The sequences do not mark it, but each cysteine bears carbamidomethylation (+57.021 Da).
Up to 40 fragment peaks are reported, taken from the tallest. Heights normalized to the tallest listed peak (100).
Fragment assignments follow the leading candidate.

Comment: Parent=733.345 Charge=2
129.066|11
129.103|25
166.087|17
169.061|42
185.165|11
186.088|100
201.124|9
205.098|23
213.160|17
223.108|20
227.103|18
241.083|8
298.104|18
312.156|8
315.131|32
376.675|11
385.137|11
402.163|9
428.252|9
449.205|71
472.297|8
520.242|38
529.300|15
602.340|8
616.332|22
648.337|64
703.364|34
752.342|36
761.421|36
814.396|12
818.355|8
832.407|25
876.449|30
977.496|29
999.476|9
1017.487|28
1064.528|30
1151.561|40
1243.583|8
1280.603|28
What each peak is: y1 at 166.087, y2 at 223.108, y4 at 449.205, y5 at 520.242, y6 at 648.337, y7 at 761.421, y8 at 876.449, y9 at 977.496, y10 at 1064.528, y11 at 1151.561, y12 at 1280.603, b2 at 186.088, b3 at 315.131, b4 at 402.163, b8 at 818.355, b10 at 1017.487, b12 at 1243.583, y2-H2O at 205.098, b2-NH3 at 169.061, b3-NH3 at 298.104, b4-NH3 at 385.137, b10-H2O at 999.476, internal PE at 227.103, internal DIKA at 428.252
Call: GQESSTDIKAPEGF
How sure: firm
Alternatives: nothing close
Modifications: none
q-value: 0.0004
Observed mass: 1464.675 Da
Order taken from the database: G1-Q2, P11-E12

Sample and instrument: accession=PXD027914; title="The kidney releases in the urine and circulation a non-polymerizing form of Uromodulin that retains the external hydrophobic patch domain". Sample source (organism): Homo sapiens. Experimental condition: method: Orbitrap Fusion Lumos, chymotrypsin digest, EThcD. The peptides result from digestion with chymotrypsin. Precursor fragmentation: HCD.